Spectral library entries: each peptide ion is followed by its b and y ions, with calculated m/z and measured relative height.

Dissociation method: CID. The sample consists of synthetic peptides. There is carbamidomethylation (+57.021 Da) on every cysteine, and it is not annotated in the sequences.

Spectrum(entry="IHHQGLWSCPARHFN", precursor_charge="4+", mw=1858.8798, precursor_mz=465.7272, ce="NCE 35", mz=[130.07, 133.06, 194.61, 209.10, 215.45, 229.46, 247.80, 251.15, 258.64, 280.13, 287.15, 291.49, 301.14, 320.50, 322.67, 330.15, 343.69, 371.19, 388.21, 392.18, 406.19, 417.19, 429.87, 436.73, 448.88, 451.21, 480.25, 481.91, 491.57, 494.72, 516.27, 537.25, 560.26, 573.29, 582.94, 587.76, 608.79, 644.31, 644.33, 672.82, 686.37, 722.36, 741.38, 790.89, 872.45, 873.91, 901.41, 988.44, 1119.52, 1174.52, 1344.63], int=[1, 1, 2, 2, 2, 3, 4, 21, 7, 8, 26, 3, 2, 5, 1, 19, 55, 18, 24, 21, 4, 5, 12, 15, 18, 27, 15, 7, 6, 32, 3, 32, 11, 25, 100, 88, 1, 16, 16, 17, 30, 11, 17, 6, 1, 1, 1, 1, 1, 1, 1], label=["b3+++", "y1", "b3++", "y3++", "y5+++", "b6+++", "y6+++", "b2", "b4++", "y2", "y4++", "b7+++", "y7+++", "b8+++", "y5++", "y8+++", "b6++", "y6++", "b3", "y9+++", "b10+++", "y3", "y10+++", "b7++", "y11+++", "y7++", "b8++", "b12+++", "y12+++", "y8++", "b4", "y13+++", "b9++", "y4", "y14+++", "y9++", "b10++", "y10++", "y5", "y11++", "b6", "b12++", "y6", "b13++", "b7", "y14++", "y7", "y8", "b9", "y9", "y11"])

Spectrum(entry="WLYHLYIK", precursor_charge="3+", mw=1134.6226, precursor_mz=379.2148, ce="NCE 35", mz=[147.11, 212.13, 260.20, 268.68, 300.17, 337.21, 357.19, 418.74, 423.26, 438.72, 463.23, 475.28, 495.27, 536.34, 600.29, 673.40, 836.47, 876.44, 949.55], int=[5, 1, 4, 13, 15, 10, 5, 100, 14, 2, 1, 85, 14, 16, 2, 5, 1, 1, 1], label=["y1", "y3++", "y2", "y4++", "b2", "y5++", "b5++", "y6++", "y3", "b6++", "b3", "y7++", "b7++", "y4", "b4", "y5", "y6", "b6", "y7"])

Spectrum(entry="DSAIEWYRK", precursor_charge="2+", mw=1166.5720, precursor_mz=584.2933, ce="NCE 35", mz=[203.07, 274.10, 303.21, 326.68, 387.19, 391.20, 447.75, 466.28, 483.26, 511.24, 516.23, 526.78, 652.36, 702.31, 781.40, 865.37, 894.48, 965.52, 1021.47, 1052.55], int=[2, 19, 6, 1, 11, 5, 27, 19, 36, 1, 7, 97, 57, 3, 100, 1, 19, 5, 12, 1], label=["b2", "b3", "y2", "y4++", "b4", "y5++", "y6++", "y3", "y7++", "b8++", "b5", "y8++", "y4", "b6", "y5", "b7", "y6", "y7", "b8", "y8"])

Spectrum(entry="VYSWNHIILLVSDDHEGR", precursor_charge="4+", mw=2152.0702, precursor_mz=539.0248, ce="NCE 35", mz=[166.75, 175.12, 181.10, 205.09, 232.14, 243.44, 249.62, 263.14, 272.45, 305.47, 307.14, 343.16, 350.17, 361.18, 364.65, 380.86, 394.18, 408.17, 418.55, 450.72, 456.25, 457.70, 498.24, 501.94, 507.26, 514.24, 539.95, 563.81, 570.79, 601.98, 613.27, 620.35, 627.33, 630.99, 641.32, 683.87, 685.34, 713.40, 728.30, 752.40, 787.35, 809.42, 815.33, 828.43, 900.44, 902.46, 914.40, 989.99, 1013.52, 1027.48, 1027.51, 1126.60, 1140.56, 1239.69], int=[1, 1, 1, 1, 1, 1, 1, 8, 1, 1, 2, 1, 1, 1, 1, 1, 1, 3, 1, 1, 1, 5, 4, 2, 3, 5, 1, 1, 5, 6, 1, 1, 9, 100, 1, 2, 25, 1, 1, 4, 1, 1, 2, 1, 1, 1, 1, 1, 1, 1, 1, 1, 1, 1], label=["y4+++", "y1", "y3++", "y5+++", "y2", "y6+++", "y4++", "b2", "y7+++", "y8+++", "y5++", "y9+++", "b3", "y3", "y6++", "y10+++", "b6++", "y7++", "y11+++", "b7++", "y12+++", "y8++", "y4", "y13+++", "b8++", "y9++", "y14+++", "b9++", "y10++", "y15+++", "y5", "b10++", "y11++", "y16+++", "b16+++", "y12++", "y17+++", "b12++", "y6", "y13++", "b6", "y14++", "y7", "b14++", "b7", "y15++", "y8", "b17++", "b8", "y9", "y17++", "b9", "y10", "b10"])

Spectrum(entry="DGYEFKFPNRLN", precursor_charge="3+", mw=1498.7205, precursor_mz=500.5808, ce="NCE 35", mz=[173.06, 246.14, 258.65, 307.17, 336.12, 370.67, 380.71, 402.25, 444.76, 465.16, 492.73, 516.29, 518.29, 582.81, 612.23, 613.34, 627.80, 664.34, 684.34, 692.85, 740.33, 760.41, 887.39, 888.51, 1035.57], int=[1, 1, 1, 14, 10, 1, 3, 1, 14, 7, 1, 3, 61, 100, 2, 14, 1, 20, 2, 1, 2, 2, 3, 1, 1], label=["b2", "y2", "y4++", "y5++", "b3", "b6++", "y6++", "y3", "y7++", "b4", "b8++", "y4", "y8++", "y9++", "b5", "y5", "b10++", "y10++", "b11++", "y11++", "b6", "y6", "b7", "y7", "y8"])

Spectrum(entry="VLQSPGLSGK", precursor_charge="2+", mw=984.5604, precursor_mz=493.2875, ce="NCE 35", mz=[147.11, 204.13, 213.16, 231.14, 279.67, 291.17, 323.18, 341.22, 387.21, 404.25, 428.25, 443.75, 461.27, 525.30, 558.32, 582.32, 645.36, 695.41, 773.42, 782.44, 839.46, 886.50], int=[1, 2, 37, 1, 4, 9, 1, 26, 49, 1, 12, 18, 5, 1, 27, 1, 65, 5, 100, 2, 1, 2], label=["y1", "y2", "b2", "y5++", "y6++", "y3", "y7++", "b3", "y8++", "y4", "b4", "y9++", "y5", "b5", "y6", "b6", "y7", "b7", "y8", "b8", "b9", "y9"])

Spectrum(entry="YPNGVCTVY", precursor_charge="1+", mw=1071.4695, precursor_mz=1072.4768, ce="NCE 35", mz=[375.17, 382.20, 432.19, 531.26, 542.23, 641.30, 691.29, 698.32, 792.33, 812.36, 891.40, 909.41], int=[1, 1, 2, 7, 2, 1, 4, 1, 6, 1, 100, 6], label=["b3", "y3", "b4", "b5", "y4", "y5", "b6", "y6", "b7", "y7", "b8", "y8"])

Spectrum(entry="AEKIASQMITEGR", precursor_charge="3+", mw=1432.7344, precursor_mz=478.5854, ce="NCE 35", mz=[175.12, 201.09, 231.62, 232.14, 257.16, 288.16, 329.18, 353.68, 361.18, 364.70, 417.71, 430.22, 442.27, 461.23, 462.23, 486.76, 513.30, 537.29, 553.29, 575.31, 600.34, 601.81, 617.33, 630.32, 706.36, 728.39, 859.43, 972.52], int=[2, 3, 5, 8, 1, 14, 3, 9, 16, 13, 2, 27, 4, 26, 100, 9, 7, 16, 2, 33, 5, 11, 17, 8, 12, 17, 27, 3], label=["y1", "b2", "y4++", "y2", "b5++", "y5++", "b3", "y6++", "y3", "b7++", "y7++", "b8++", "b4", "y8++", "y4", "b9++", "b5", "b10++", "y10++", "y5", "b6", "b11++", "y11++", "b12++", "y6", "b7", "b8", "b9"])

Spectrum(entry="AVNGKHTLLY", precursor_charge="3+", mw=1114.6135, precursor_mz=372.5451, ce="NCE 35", mz=[171.11, 182.08, 235.64, 285.16, 295.17, 304.17, 323.68, 342.18, 408.25, 411.24, 416.24, 467.78, 470.27, 473.26, 509.30, 522.80, 607.33, 646.36, 708.38, 774.45, 821.46, 831.47], int=[9, 19, 1, 1, 2, 1, 1, 2, 1, 6, 2, 93, 1, 100, 1, 10, 1, 1, 1, 1, 1, 1], label=["b2", "y1", "b5++", "b3", "y2", "b6++", "y5++", "b4", "y3", "b8++", "y7++", "b9++", "b5", "y8++", "y4", "y9++", "b6", "y5", "b7", "y6", "b8", "y7"])

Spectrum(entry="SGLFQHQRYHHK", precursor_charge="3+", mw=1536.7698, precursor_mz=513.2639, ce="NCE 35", mz=[145.06, 147.11, 211.12, 258.14, 284.17, 292.65, 335.67, 370.70, 399.70, 405.21, 421.23, 434.73, 477.75, 503.26, 533.27, 559.28, 567.29, 584.29, 627.81, 640.82, 670.33, 696.34, 697.37, 725.88, 740.40, 798.39, 868.45, 1005.51, 1117.55, 1254.61], int=[1, 1, 1, 18, 5, 1, 1, 5, 1, 8, 1, 24, 8, 46, 3, 11, 39, 1, 40, 100, 8, 83, 47, 17, 1, 3, 1, 1, 1, 2], label=["b2", "y1", "y3++", "b3", "y2", "y4++", "b6++", "y5++", "b7++", "b4", "y3", "y6++", "b8++", "y7++", "b5", "b9++", "y8++", "y4", "b10++", "y9++", "b6", "b11++", "y10++", "y11++", "y5", "b7", "y6", "y7", "b9", "b10"])

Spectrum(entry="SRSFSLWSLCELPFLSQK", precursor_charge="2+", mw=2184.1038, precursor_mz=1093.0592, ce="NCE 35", mz=[331.17, 362.20, 475.29, 478.24, 532.78, 561.29, 565.27, 612.80, 622.36, 661.34, 677.32, 678.36, 719.41, 733.86, 754.38, 782.38, 832.49, 854.44, 855.92, 864.44, 912.46, 951.47, 955.98, 961.54, 971.49, 1020.01, 1049.54, 1064.55, 1121.57, 1224.58, 1234.65, 1321.68, 1353.63, 1466.71, 1507.76, 1563.76, 1620.85, 1707.88, 1710.83, 1823.91, 1854.95, 1910.95, 1941.98], int=[1, 11, 10, 2, 1, 1, 4, 1, 4, 1, 1, 11, 68, 2, 1, 1, 21, 1, 1, 27, 3, 9, 2, 8, 1, 2, 3, 22, 13, 9, 8, 20, 52, 100, 8, 2, 2, 2, 12, 18, 1, 6, 2], label=["b3", "y3", "y4", "b4", "b9++", "y9++", "b5", "b10++", "y5", "y11++", "b11++", "b6", "y6", "b12++", "y12++", "b13++", "y7", "y14++", "b14++", "b7", "b15++", "b8", "b16++", "y8", "y16++", "b17++", "y17++", "b9", "y9", "b10", "y10", "y11", "b11", "b12", "y12", "b13", "y13", "y14", "b14", "b15", "y15", "b16", "y16"])

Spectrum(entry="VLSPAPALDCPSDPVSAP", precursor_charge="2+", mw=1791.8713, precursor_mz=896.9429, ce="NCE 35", mz=[274.14, 300.19, 373.21, 397.24, 468.28, 470.26, 565.33, 585.29, 636.37, 672.32, 749.46, 769.37, 864.48, 929.40, 1024.51, 1044.43, 1121.57, 1157.51, 1208.60, 1228.55, 1323.62, 1325.60, 1420.68, 1493.69, 1519.75, 1606.78, 1677.82], int=[2, 5, 1, 2, 64, 19, 6, 5, 39, 2, 81, 46, 73, 49, 100, 49, 10, 15, 14, 1, 72, 74, 2, 7, 51, 29, 35], label=["y3", "b3", "y4", "b4", "b5", "y5", "b6", "y6", "b7", "y7", "b8", "y8", "b9", "y9", "b10", "y10", "b11", "y11", "b12", "y12", "b13", "y13", "b14", "y15", "b15", "b16", "b17"])

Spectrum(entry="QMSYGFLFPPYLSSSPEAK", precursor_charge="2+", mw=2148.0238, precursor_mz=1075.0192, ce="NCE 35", mz=[347.14, 347.19, 444.25, 491.25, 510.20, 531.28, 539.77, 567.22, 588.30, 618.31, 705.34, 714.29, 718.38, 818.43, 820.42, 827.38, 945.47, 974.44, 981.49, 1168.55, 1175.59, 1322.66, 1331.61, 1435.75, 1444.70, 1531.73, 1582.82, 1618.76, 1639.84, 1705.79, 1802.85, 1802.90, 1889.93, 1931.89], int=[1, 1, 2, 1, 1, 1, 1, 1, 1, 1, 4, 2, 1, 4, 1, 6, 2, 19, 1, 1, 100, 22, 2, 9, 2, 1, 1, 1, 3, 1, 1, 1, 1, 1], label=["b3", "y3", "y4", "y9++", "b4", "y5", "y10++", "b5", "y11++", "y6", "y7", "b6", "y13++", "y8", "y15++", "b7", "y17++", "b8", "y9", "b10", "y11", "y12", "b11", "y13", "b12", "b13", "y14", "b14", "y15", "b15", "b16", "y16", "y17", "b17"])